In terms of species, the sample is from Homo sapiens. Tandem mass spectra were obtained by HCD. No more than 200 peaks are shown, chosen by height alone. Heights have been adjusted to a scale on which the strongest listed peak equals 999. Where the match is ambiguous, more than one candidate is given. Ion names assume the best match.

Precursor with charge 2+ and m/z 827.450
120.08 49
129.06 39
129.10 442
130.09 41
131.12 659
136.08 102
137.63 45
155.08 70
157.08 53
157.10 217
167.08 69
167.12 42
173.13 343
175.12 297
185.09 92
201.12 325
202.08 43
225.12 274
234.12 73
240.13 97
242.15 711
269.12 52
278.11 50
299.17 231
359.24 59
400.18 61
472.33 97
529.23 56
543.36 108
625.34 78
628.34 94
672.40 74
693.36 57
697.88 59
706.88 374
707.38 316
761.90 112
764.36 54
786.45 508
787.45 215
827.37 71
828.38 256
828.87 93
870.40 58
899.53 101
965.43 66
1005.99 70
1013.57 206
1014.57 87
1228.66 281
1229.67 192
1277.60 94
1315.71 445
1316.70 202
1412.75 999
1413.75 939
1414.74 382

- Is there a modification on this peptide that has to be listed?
  Nope.

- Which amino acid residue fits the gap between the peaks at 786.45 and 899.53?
  The two peaks differ by 113.08; this matches leucine or isoleucine (L/I), residue mass 113.08.

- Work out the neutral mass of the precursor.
  Using (m/z − 1.00728) × 2, the mass is 1652.885 Da.

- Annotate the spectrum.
  359.24 -> y3, 472.33 -> y4, 543.36 -> y5, 672.40 -> y6, 786.45 -> y7, 899.53 -> y8, 1013.57 -> y9, 1228.66 -> y12, 1315.71 -> y13, 1412.75 -> y14, 706.88 -> y14 2+, 242.15 -> b2, 761.90 -> y15-H2O 2+, 225.12 -> b2-NH3, 157.10 -> int. PS-CO, 167.08 -> int. PS-H2O, 185.09 -> int. PS, 202.08 -> int. SGG, 400.18 -> int. PSGGT, 707.38 -> y14 2+ iso1, 787.45 -> y7 iso1, 1014.57 -> y9 iso1, 1229.67 -> y12 iso1, 1316.70 -> y13 iso1, 1413.75 -> y14 iso1, 1414.74 -> y14 iso2

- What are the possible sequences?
  IQPSGGTNINEALLRA
Reliability: 0.99

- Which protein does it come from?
  Inter-alpha-trypsin inhibitor heavy chain H2 (ITIH2, P19823), residues 380 to 395.